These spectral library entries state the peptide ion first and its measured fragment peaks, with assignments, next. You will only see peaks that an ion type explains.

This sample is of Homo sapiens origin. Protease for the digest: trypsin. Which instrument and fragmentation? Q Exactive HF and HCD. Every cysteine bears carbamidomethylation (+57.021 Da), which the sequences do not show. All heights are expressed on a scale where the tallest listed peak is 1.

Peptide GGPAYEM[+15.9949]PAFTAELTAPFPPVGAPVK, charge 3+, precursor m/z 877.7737
120.081 <0.18> imm F; 129.102 <0.06> y1-H2O; 136.076 <0.09> imm Y; 147.113 <0.06> y1; 212.102 <0.14> b3; 226.117 <0.06> int(GPA); 252.133 <0.19> int(TAP-H2O); 255.144 <0.09> a4; 270.144 <0.18> int(TAP); 283.140 <0.15> b4
325.187 <0.07> int(PVGA); 332.160 <0.08> int(PAY); 343.233 <0.19> y3; 382.735 <0.29> y8++; 389.181 <0.14> int(GPAY); 396.262 <0.05> y4-H2O; 418.209 <0.10> a5; 422.239 <0.16> int(PPVGA); 446.203 <0.14> b5; 471.291 <0.10> y5
488.249 <0.12> int(PAFTA); 575.239 <0.06> b6; 617.295 <0.09> int(PAFTAE); 667.412 <0.18> y7; 722.280 <0.18> b7; 764.465 <1.00> y8; 890.369 <0.10> b9; 911.531 <0.12> y9; 1008.584 <0.84> y10; 1079.627 <0.16> y11
1138.494 <0.08> b11; 1180.671 <0.10> y12; 1209.519 <0.09> b12; 1338.555 <0.08> b13; 1339.562 <0.10> b13 isotope
How sure: 99%

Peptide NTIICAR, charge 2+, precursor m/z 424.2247
133.043 <0.03> imm C(cam); 158.092 <0.03> y1-NH3; 175.119 <0.21> y1; 188.102 <0.33> a2; 198.087 <0.19> b2-H2O; 199.071 <0.03> b2-NH3; 216.097 <0.20> b2; 246.155 <0.09> y2; 311.171 <0.06> b3-H2O; 329.182 <0.03> b3
389.159 <0.09> y3-NH3; 406.186 <0.41> y3; 502.246 <0.04> y4-NH3; 519.269 <1.00> y4; 632.353 <0.56> y5; 733.402 <0.07> y6
How sure: 99%